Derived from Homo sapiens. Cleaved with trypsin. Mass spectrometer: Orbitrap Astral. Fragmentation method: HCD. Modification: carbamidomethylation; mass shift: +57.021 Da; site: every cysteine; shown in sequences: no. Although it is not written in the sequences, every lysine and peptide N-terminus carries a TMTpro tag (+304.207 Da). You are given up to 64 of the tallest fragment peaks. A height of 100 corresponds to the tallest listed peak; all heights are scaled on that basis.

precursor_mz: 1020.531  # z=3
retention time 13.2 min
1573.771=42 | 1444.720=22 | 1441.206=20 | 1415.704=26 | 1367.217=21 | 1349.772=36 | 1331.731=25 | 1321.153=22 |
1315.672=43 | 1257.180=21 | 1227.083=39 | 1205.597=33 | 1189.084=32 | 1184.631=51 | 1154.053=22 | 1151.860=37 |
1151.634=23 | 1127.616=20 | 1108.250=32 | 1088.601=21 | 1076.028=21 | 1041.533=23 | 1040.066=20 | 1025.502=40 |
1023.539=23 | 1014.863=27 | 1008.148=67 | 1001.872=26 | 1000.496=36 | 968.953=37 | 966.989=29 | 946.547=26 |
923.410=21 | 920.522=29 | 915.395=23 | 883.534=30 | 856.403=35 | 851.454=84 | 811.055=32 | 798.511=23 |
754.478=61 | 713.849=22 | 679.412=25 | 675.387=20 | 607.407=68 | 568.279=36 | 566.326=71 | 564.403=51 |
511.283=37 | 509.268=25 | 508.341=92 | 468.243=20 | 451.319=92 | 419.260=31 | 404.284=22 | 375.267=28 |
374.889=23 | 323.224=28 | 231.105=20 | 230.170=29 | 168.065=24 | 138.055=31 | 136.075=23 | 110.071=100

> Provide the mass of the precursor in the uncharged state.
Take the m/z, subtract 1.00728, multiply what remains by 3, and you get 3058.571 Da.

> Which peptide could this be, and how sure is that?
NFIGDYIGMEEHPELQQFVGK
Confidence in the match: very strong, 99%

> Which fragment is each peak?
110.071 = imm(H) | 136.075 = imm(Y) | 419.260 = b1 | 451.319 = y1 | 468.243 = internal PELQ | 508.341 = y2 | 566.326 = b2 | 607.407 = y3 | 675.387 = y9^2 | 679.412 = b3 | 754.478 = y4 | 851.454 = b5 | 966.989 = y14^2 | 968.953 = b14^2 | 1014.863 = precursor-NH3^3 | 1023.539 = y15^2 | 1025.502 = b15^2 | 1127.616 = b7 | 1154.053 = y17-NH3^2 | 1184.631 = b8 | 1227.083 = b18^2 | 1315.672 = b9 | 1321.153 = y20^2 | 1349.772 = y9 | 1444.720 = b10 | 1573.771 = b11